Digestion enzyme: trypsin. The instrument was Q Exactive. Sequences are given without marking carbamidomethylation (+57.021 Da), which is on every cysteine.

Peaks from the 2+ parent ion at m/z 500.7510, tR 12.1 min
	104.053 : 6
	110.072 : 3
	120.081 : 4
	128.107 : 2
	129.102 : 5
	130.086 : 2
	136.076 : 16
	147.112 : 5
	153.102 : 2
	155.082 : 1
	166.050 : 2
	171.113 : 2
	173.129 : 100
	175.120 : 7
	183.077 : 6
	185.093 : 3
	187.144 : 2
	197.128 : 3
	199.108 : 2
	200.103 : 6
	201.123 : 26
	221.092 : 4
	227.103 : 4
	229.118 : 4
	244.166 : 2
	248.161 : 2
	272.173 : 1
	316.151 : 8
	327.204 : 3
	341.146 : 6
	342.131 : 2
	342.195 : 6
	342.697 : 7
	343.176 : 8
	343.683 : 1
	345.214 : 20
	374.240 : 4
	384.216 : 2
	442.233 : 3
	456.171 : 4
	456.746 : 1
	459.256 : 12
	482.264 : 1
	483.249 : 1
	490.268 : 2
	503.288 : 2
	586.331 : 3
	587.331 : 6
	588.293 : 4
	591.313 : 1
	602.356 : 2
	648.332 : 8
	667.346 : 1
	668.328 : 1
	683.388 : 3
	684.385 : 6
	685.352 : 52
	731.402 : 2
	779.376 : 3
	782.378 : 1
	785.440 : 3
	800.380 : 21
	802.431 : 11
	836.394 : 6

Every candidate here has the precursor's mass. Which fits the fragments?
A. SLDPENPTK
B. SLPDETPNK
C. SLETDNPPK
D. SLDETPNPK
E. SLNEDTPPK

Answer A: SLDPENPTK.

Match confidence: 99%
Ions assigned: 129.102 = y1-H2O, 130.086 = y1-NH3, 147.112 = y1, 171.113 = internal PT-CO, 173.129 = a2, 199.108 = internal PT, 201.123 = b2, 227.103 = internal PE, 229.118 = internal LD, 248.161 = y2, 316.151 = b3, 327.204 = y3-H2O, 341.146 = internal PEN, 342.131 = internal DPE, 343.176 = y6²⁺, 345.214 = y3, 442.233 = y4-NH3, 456.171 = internal DPEN, 459.256 = y4, 588.293 = y5, 667.346 = y6-H2O, 668.328 = y6-NH3, 685.352 = y6, 800.380 = y7